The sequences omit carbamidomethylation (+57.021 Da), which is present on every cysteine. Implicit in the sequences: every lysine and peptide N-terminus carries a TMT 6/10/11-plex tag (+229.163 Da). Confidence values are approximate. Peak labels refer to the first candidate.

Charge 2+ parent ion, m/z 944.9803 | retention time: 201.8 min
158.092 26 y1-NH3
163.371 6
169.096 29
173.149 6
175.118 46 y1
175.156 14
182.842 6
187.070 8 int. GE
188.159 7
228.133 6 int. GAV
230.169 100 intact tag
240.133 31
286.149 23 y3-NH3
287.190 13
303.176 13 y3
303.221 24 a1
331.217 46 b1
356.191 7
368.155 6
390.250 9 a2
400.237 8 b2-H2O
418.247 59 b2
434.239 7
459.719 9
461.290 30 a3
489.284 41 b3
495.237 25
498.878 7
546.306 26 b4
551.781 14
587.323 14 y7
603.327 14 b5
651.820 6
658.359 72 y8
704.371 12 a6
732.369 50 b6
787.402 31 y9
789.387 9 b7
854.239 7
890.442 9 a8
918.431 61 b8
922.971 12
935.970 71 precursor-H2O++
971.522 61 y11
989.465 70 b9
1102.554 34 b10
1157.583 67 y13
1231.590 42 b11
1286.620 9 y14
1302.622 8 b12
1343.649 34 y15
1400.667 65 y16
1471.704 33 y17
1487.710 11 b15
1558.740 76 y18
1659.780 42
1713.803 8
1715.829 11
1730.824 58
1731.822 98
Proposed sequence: TSAGGEGEAIEAGGAVAGR
Conf.: 0.99
Alternatives: none close
Theoretical neutral mass: 1887.9489 Da | Error: -1.5 ppm | Explained intensity: 75% | Bond coverage: 15 of 18 | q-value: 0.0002 | Source protein: VIT domain-containing protein (CHLRE_06g297800v5, A0A2K3DQQ3) | Residues: 1123-1141 | Species: Chlamydomonas reinhardtii

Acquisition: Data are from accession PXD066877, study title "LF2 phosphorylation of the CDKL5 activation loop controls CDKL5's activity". The material is from Chlamydomonas reinhardtii. Sample conditions: method: TMT 6-plex, Q Exactive Plus. The digestion used trypsin. The technique used to fragment the peptides was HCD.